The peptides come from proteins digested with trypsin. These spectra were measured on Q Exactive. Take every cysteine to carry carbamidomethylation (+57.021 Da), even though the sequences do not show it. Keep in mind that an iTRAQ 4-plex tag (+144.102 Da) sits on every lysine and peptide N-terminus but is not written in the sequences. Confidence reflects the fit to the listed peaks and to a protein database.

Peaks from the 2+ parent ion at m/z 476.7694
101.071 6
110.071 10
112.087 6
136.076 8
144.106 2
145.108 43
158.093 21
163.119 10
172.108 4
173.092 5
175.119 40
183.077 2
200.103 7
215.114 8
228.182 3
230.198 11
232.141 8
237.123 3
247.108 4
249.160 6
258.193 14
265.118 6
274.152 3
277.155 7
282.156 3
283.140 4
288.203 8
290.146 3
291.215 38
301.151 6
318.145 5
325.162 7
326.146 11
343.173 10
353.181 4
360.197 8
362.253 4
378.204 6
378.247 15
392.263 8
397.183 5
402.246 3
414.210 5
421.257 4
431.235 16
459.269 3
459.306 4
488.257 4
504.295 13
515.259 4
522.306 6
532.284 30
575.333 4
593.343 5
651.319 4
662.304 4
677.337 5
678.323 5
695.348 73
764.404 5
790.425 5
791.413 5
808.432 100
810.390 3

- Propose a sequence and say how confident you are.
  1. LYTAQGR, probability 99%

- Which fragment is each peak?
  101.071,immonium Q
112.087,immonium R-NH3
136.076,immonium Y
145.108,cleaved tag
158.093,y1-NH3
172.108,internal AQ-CO
173.092,internal TA
175.119,y1
200.103,internal AQ
215.114,y2-NH3
230.198,a1
232.141,y2
237.123,internal YT-CO
247.108,internal YT-H2O
258.193,b1
265.118,internal YT
283.140,internal TAQ-H2O
301.151,internal TAQ
343.173,y3-NH3
360.197,y3
414.210,y4-NH3
421.257,b2
431.235,y4
504.295,b3-H2O
515.259,y5-NH3
522.306,b3
532.284,y5
575.333,b4-H2O
593.343,b4
677.337,y6-H2O
678.323,y6-NH3
695.348,y6

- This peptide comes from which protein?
  Nuclear pore membrane glycoprotein 210-like (Nup210l, Q9D2F7), residues 1385 to 1391.